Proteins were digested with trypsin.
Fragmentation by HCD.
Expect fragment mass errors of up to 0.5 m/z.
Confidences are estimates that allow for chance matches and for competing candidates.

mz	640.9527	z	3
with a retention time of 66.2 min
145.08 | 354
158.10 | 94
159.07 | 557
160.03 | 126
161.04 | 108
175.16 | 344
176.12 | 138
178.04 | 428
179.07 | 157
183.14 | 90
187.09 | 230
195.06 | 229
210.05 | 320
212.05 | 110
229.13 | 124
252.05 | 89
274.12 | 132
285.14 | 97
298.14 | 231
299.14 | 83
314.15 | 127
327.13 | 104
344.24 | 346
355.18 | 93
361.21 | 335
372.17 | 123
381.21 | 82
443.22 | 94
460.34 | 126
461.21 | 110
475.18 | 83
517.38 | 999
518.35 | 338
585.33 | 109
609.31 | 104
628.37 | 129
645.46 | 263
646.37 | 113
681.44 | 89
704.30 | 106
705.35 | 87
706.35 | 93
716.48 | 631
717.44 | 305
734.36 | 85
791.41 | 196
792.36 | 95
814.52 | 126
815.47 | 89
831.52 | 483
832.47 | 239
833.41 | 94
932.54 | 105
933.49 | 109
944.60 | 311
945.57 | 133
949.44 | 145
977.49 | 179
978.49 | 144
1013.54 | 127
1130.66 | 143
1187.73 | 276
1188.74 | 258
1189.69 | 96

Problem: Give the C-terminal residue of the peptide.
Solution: R (arginine).

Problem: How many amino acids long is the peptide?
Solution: 16 residues long.

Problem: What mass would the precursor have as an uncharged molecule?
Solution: Result 1919.836 Da; calc: (m/z − 1.00728) × 3.

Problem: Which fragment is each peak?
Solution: {"y_1+": 175.16, "y_2+": 361.21, "y_3+": 460.34, "y_4+": 517.38, "y_5+": 645.46, "y_6+": 716.48, "y_7+": 831.52, "y_8+": 944.60, "y_9+": 1130.66, "y_10+": 1187.73, "b_2+": 145.08, "b_3+": 274.12, "b_6+": 734.36, "b_7+": 791.41, "b_8+": 977.49, "y_2-NH3+": 344.24, "y_7-NH3+": 814.52, "a_6+": 706.35, "W immonium": 159.07, "y_4+ isotope": 518.35, "y_5+ isotope": 646.37, "y_6+ isotope": 717.44, "b_7+ isotope": 792.36, "y_7+ isotope": 832.47, "y_8+ isotope": 945.57, "y_10+ isotope": 1188.74}

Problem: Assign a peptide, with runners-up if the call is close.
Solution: SGEYC(cam)HGWLDAQGVWR
Match confidence: confident, 99%

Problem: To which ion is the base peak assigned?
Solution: m/z 517.38, ion y_4+, the last 4 residues (GVWR), charge 1+.